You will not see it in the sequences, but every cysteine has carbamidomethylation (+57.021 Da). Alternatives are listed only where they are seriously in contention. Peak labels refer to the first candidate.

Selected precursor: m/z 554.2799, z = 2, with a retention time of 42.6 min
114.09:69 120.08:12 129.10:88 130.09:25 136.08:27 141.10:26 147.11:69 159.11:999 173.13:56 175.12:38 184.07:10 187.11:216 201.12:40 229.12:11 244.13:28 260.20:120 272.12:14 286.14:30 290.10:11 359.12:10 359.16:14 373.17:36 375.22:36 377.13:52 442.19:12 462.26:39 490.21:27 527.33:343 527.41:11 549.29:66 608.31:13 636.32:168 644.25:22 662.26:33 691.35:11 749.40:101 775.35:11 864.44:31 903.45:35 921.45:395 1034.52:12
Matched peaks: 147.11 = y(1) +K | 260.20 = y(2) +L | 375.22 = y(3) +D | 549.29 = y(5) +SS | 636.32 = y(6) +S | 749.40 = y(7) +L | 864.44 = y(8) +D | 921.45 = y(9) +G | 187.11 = b(2) +SV | 244.13 = b(3) +G | 359.16 = b(4) +D | 129.10 = y(1)-H2O | 130.09 = y(1)-NH3 | 903.45 = y(9)-H2O | 159.11 = a(2) | 173.13 = int. LS-CO | 201.12 = int. LS | 229.12 = int. DL | 272.12 = int. VGD | 286.14 = int. GDL | 290.10 = int. SSD | 373.17 = int. GDLS | 377.13 = int. SSSD
Plausible peptides:
1. SVGDLSSSDLK, probability 0.99
Modifications: none | Elemental formula: C45H78N12O20 | Mass error: -0.3 ppm | Matched intensity: 78% | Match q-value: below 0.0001 | Protein match: Phosphoglycerate kinase (A0A3Q7HGJ9) | Location: 81-91 | Protein's organism: Solanum lycopersicum | Neutral mass: 1106.545 Da | Residues whose order the peaks leave open: S1-V2

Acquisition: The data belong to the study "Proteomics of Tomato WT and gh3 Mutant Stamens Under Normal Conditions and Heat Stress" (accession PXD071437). The biological source of the sample is Solanum lycopersicum. Conditions of this sample: strain: Micro-Tom; material: stamens from 10 mm floral buds. The peptides result from digestion with trypsin. Acquired on Q Exactive.